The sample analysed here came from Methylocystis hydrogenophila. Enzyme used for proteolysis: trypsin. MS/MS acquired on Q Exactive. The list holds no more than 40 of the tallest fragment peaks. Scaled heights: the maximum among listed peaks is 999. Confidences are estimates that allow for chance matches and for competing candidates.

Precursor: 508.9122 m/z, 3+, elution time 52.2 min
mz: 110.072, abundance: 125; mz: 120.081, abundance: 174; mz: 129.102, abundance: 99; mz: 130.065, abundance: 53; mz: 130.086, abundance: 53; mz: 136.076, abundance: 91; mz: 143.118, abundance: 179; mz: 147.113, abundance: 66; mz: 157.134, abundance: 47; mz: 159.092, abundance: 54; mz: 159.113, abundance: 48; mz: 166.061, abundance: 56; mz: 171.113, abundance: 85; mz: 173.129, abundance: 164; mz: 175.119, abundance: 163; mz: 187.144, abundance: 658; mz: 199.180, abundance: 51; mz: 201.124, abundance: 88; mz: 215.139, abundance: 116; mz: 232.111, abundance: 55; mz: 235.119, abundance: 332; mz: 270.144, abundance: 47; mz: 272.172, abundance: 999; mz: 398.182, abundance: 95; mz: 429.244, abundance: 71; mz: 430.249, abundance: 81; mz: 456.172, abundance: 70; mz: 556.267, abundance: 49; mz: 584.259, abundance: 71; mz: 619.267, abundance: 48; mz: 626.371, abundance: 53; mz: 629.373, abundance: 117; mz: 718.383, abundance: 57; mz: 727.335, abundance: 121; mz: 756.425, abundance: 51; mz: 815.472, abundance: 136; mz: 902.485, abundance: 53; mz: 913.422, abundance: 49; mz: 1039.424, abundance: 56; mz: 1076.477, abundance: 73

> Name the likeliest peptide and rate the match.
{"TLPHYWPNEDPR": 0.99}

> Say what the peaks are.
Imm-H (110.072); Imm-Y (136.076); Imm-W (159.092); y1 (175.119); a2 (187.144); b2 (215.139); internal-PH (235.119); y2 (272.172); internal-PHY (398.182); internal-PNED (456.172); internal-PHYW (584.259); y6 (727.335); y7 (913.422); y8 (1076.477)

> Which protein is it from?
Methyltransferase domain-containing protein (F7D13_12660, A0ABX6EL40, Methylocystis rosea), residues 421 to 432 (not unique: other genes encoding it, 1).